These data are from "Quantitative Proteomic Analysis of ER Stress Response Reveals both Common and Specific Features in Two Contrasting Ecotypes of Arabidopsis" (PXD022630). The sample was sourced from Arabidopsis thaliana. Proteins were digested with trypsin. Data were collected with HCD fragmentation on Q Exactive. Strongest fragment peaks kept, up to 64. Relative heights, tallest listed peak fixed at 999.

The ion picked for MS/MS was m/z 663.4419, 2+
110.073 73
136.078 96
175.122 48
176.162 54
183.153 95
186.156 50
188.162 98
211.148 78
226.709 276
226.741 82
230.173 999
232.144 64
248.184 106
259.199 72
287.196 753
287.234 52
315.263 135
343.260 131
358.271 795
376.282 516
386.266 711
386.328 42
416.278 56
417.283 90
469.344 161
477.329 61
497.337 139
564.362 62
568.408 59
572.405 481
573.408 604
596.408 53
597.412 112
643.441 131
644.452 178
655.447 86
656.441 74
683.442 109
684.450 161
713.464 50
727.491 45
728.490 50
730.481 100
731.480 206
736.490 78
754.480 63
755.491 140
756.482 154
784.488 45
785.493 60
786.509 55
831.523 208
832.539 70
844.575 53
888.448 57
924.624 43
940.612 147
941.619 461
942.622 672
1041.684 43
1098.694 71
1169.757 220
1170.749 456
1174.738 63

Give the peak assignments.
y1 at 376.282, y3 at 572.405, y4 at 643.441, y5 at 730.481, y7 at 940.612, b1 at 287.196, b2 at 386.266, b4 at 596.408, b5 at 683.442, b6 at 754.480, y5-NH3 at 713.464, a1 at 259.199, a2 at 358.271, a4 at 568.408, a5 at 655.447, cleaved tag at 230.173, a5 iso1 at 656.441

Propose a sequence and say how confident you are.
[TMT6plex]-GVPLSAPVK[TMT6plex], secure

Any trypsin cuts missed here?
The peptide contains none.